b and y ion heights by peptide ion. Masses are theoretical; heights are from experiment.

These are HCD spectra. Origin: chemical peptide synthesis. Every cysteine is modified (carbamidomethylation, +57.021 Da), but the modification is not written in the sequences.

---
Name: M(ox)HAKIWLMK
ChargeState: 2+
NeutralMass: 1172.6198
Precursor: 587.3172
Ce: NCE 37
mzs: [147.113,278.153,285.102,356.139,391.237,513.799,577.317,597.318,690.401,783.397,818.496,889.533,896.481]
intensities: [100,38,25,11,11,13,11,6,5,6,8,16,9]
ion: ["y1","y2","b2","b3","y3","y8 2+","y4","b5","y5","b6","y6","y7","b7"]

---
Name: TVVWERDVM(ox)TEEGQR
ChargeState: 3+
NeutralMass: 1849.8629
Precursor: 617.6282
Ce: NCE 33
mzs: [175.119,201.123,300.192,360.199,486.271,489.242,617.300,618.284,618.786,683.307,719.332,776.346,825.881,866.367,875.415,886.442,965.436,985.510,1080.463]
intensities: [15,53,6,13,1,15,20,15,7,19,12,69,100,2,3,5,1,1,1]
ion: ["y1","b2","b3","y3","b4","y4","b10 2+","y5","y10 2+","y11 2+","y6","y12 2+","y13 2+","y7","y14 2+","b7","y8","b8","y9"]

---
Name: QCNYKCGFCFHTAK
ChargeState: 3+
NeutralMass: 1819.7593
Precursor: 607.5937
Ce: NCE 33
mzs: [147.113,218.150,289.096,319.198,382.181,456.257,484.226,564.242,603.325,628.289,709.821,763.356,766.842,846.858,967.445,1127.476]
intensities: [100,41,14,60,18,44,15,53,57,64,30,88,40,23,78,70]
ion: ["y1","y2","b2","y3","y6 2+","y4","y8 2+","y9 2+","y5","y10 2+","y11 2+","y6","y12 2+","y13 2+","y8","y9"]